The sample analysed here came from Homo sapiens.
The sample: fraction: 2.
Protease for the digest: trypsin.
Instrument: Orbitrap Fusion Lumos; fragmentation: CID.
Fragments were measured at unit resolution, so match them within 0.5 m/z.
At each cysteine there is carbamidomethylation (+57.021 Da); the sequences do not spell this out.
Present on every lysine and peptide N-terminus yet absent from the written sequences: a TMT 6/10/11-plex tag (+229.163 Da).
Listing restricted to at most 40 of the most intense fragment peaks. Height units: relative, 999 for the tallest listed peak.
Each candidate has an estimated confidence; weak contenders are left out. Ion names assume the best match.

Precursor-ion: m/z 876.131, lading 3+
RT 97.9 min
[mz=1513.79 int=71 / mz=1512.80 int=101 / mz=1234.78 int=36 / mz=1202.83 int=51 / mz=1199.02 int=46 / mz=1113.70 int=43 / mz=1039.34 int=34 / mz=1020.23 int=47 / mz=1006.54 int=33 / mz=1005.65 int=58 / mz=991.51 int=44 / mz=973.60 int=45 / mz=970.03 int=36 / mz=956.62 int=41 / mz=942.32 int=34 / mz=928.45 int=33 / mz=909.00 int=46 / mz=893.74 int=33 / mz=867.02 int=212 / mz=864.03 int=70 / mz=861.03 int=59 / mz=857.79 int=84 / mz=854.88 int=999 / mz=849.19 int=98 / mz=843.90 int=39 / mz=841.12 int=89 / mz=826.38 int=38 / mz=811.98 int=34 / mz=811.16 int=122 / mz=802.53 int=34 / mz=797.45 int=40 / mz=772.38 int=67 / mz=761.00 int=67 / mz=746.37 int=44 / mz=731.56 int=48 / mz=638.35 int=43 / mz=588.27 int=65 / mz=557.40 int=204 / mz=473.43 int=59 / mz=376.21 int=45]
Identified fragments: 376.21 (y1), 746.37 (y4), 841.12 (y11^2+), 1020.23 (y12^2+), 588.27 (b3), 1202.83 (b6), 811.16 (b9^2+), 1005.65 (b12^2+), 928.45 (b4-NH3)
Rank 1: ENDKQETWMLM[Oxidation]ELQK (prob. 99%)
Elemental formula: C106[13C]12H191N24[15N]3O35S2
Calculated mass: 2625.3751 Da
Share of listed intensity explained: 16%
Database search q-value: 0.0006
From protein: Desmoplakin (DSP, P15924)
Location: 660-674
Organism: Homo sapiens
Precursor neutral mass: 2625.371 Da